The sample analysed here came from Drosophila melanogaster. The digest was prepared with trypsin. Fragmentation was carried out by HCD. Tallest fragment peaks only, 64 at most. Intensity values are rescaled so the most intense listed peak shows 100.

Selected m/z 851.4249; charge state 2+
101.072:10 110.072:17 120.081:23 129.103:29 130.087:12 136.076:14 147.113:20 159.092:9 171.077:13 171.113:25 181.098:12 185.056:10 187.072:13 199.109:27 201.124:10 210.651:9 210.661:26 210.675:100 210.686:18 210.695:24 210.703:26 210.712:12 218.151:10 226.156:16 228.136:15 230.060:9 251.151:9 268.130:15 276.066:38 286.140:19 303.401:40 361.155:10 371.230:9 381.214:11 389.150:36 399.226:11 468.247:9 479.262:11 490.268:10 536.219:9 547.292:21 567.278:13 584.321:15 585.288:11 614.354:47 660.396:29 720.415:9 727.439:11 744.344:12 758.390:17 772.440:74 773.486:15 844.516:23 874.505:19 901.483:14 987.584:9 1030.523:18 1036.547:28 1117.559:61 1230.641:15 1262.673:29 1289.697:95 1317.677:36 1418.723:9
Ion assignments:
490.27  y5
547.29  y6 +G
772.44  y8 +PK
901.48  y9 +E
1030.52  y10 +E
1117.56  y11 +S
1230.64  y12 +L
1317.68  y13 +S
1418.72  y14 +T
758.39  y15++ +P
187.07  b2 +GE
585.29  b6
171.11  y2-H2O
567.28  b6-H2O
268.13  internal PTS-H2O
286.14  internal PTS
399.23  internal PTSL
584.32  internal PKGPGF
120.08  immonium F
Top candidate: GEPTSLSEEPKGPGFGL (0.99)
Precursor error: +5.6 ppm
Explained intensity: 30%
Backbone bonds with an ion: 10 of 16
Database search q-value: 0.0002
From protein: GH08937p (ND-24, Q7JYN2)
Location: 249-265
Measured neutral mass: 1700.835 Da
Order taken from the database: G1-E2, P10-K11, P13-L17